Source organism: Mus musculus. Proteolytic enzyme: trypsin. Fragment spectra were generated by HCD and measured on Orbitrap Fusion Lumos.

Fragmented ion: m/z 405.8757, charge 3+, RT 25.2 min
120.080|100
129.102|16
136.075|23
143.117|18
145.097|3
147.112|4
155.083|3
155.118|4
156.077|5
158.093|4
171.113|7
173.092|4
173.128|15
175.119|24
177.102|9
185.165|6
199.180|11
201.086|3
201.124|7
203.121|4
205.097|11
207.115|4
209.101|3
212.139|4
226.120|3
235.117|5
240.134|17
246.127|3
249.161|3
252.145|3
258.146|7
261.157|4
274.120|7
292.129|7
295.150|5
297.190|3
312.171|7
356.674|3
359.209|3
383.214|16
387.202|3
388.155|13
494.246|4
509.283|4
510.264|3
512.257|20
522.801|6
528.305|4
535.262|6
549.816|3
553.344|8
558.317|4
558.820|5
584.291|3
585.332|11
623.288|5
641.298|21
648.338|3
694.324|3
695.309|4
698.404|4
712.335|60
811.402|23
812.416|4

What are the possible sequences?
#1 FGSLVAEEAHR [very high]

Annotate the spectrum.
175.119 -> y1 +R, 383.214 -> y3 +AH, 512.257 -> y4 +E, 641.298 -> y5 +E, 712.335 -> y6 +A, 356.674 -> y6^2+, 811.402 -> y7 +V, 205.097 -> b2 +FG, 292.129 -> b3 +S, 158.093 -> y1-NH3, 295.150 -> y2-NH3, 494.246 -> y4-H2O, 623.288 -> y5-H2O, 694.324 -> y6-H2O, 695.309 -> y6-NH3, 274.120 -> b3-H2O, 387.202 -> b4-H2O, 177.102 -> a2, 143.117 -> internal-VA-CO, 171.113 -> internal-VA, 173.092 -> internal-AE-CO, 173.128 -> internal-SL-CO, 201.086 -> internal-AE, 201.124 -> internal-SL, 209.101 -> internal-AH, 240.134 -> internal-GSL-H2O, 258.146 -> internal-GSL, 120.080 -> imm(F)

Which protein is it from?
ATP-binding cassette sub-family D member 2 (Abcd2, Q61285), residues 278 to 288.

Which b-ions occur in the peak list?
b2 and b3.

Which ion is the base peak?
At m/z 120.080 the ion is imm(F), which denotes the immonium ion of phenylalanine.